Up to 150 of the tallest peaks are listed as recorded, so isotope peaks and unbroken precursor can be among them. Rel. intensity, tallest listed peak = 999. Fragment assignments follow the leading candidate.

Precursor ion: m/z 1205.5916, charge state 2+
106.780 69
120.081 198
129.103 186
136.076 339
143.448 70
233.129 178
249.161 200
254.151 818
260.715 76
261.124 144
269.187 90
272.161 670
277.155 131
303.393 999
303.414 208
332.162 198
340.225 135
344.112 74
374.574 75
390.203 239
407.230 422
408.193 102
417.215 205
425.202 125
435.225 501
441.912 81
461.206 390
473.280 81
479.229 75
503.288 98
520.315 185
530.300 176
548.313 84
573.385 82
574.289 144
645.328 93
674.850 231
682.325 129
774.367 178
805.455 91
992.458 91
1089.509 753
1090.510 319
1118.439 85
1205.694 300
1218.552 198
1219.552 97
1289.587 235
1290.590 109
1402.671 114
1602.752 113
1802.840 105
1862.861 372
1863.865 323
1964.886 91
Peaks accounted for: 425.202 [y3 +YDK] | 682.325 [y5 +AW] | 992.458 [y7 +FY] | 1089.509 [y8 +P] | 1218.552 [y9 +E] | 1289.587 [y10 +A] | 1402.671 [y11 +I] | 1602.752 [y13 +AE] | 1862.861 [y15 +PY] | 272.161 [b3 +GTL] | 435.225 [b4 +Y] | 548.313 [b5 +I] | 129.103 [y1-H2O] | 254.151 [b3-H2O] | 417.215 [b4-H2O] | 530.300 [b5-H2O] | 407.230 [a4] | 520.315 [a5] | 233.129 [int. PY-CO] | 249.161 [int. LY-CO] | 261.124 [int. PY] | 277.155 [int. LY] | 332.162 [int. PYA] | 408.193 [int. PFY] | 461.206 [int. PYAE] | 479.229 [int. PFYA] | 574.289 [int. PYAEI] | 645.328 [int. PYAEIA] | 120.081 [imm(F)] | 136.076 [imm(Y)] | 1090.510 [y8 isotope] | 1219.552 [y9 isotope] | 1290.590 [y10 isotope] | 1863.865 [y15 isotope]
Rank 1: GTLYIPYAEIAEPFYAWYDK (firm)
Modifications: none | Calculated mass: 2409.1569 Da | Precursor mass error: +4.9 ppm | Explained intensity: 71% | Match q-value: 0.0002 | Protein match: 26-29kD-proteinase (CtsK1, Q9V3U6) | Protein positions: 33-52 | Species: Drosophila melanogaster | Measured neutral mass: 2409.169 Da

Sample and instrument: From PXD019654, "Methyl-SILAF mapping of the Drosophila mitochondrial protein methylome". Source species: Drosophila melanogaster. Protease for the digest: trypsin. Ion dissociation was performed by HCD.